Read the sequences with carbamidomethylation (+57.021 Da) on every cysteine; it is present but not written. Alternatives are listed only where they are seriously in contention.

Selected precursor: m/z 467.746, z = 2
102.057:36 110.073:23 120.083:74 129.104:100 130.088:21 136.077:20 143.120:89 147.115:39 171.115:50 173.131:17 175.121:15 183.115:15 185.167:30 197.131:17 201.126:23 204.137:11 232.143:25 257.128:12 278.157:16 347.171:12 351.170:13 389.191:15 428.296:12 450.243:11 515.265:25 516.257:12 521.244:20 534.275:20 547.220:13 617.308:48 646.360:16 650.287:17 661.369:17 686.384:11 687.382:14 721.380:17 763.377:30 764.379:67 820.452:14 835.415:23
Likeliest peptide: VAFGNVN(+0.98)GR
ID confidence: confident
PTMs: deamidation on N7; Chemical formula: C40H63N13O13; Explained intensity: 38%; Bond coverage: 6 of 8; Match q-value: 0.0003
Ion assignments: a2 143.120 | imm F 120.083 | y7 764.379 | b2 171.115 | y6 617.308 | y2 232.143 | y8 835.415 | y1 175.121 | y3 347.171

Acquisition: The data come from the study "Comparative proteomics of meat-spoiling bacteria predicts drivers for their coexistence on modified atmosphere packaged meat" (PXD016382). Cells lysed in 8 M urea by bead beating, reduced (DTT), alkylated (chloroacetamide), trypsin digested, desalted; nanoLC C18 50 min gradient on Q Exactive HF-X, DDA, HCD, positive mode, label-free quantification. Sample conditions: material: bacterial cells; medium: meat simulation medium; time: exponential growth phase. The peptides come from proteins digested with trypsin. Instrument: Q Exactive HF-X; fragmentation: HCD.